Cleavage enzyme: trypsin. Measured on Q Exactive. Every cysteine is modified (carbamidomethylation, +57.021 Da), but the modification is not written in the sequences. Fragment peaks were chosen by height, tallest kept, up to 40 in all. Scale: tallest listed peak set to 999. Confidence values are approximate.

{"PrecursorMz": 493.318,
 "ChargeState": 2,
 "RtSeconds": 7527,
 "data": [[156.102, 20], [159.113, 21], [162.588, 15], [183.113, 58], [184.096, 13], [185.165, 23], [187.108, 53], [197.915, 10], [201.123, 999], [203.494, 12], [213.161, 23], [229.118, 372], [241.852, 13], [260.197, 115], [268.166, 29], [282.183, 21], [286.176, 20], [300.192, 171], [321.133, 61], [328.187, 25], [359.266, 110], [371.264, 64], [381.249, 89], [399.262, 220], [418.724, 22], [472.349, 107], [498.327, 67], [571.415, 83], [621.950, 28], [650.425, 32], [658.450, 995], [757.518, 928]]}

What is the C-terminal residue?
Lysine, symbol K.

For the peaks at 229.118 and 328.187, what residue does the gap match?
gap=99.069; residue=valine (V); residue mass=99.068

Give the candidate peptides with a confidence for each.
DLVSVLVLK - very strong

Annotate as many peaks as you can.
201.123,a2
658.450,y6
757.518,y7
229.118,b2
399.262,internal LVSV
300.192,a3
260.197,y2
359.266,y3
472.349,y4
571.415,y5
187.108,internal VS
268.166,internal VSV-H2O
328.187,b3
213.161,internal LV
185.165,internal LV-CO
159.113,internal VS-CO
286.176,internal VSV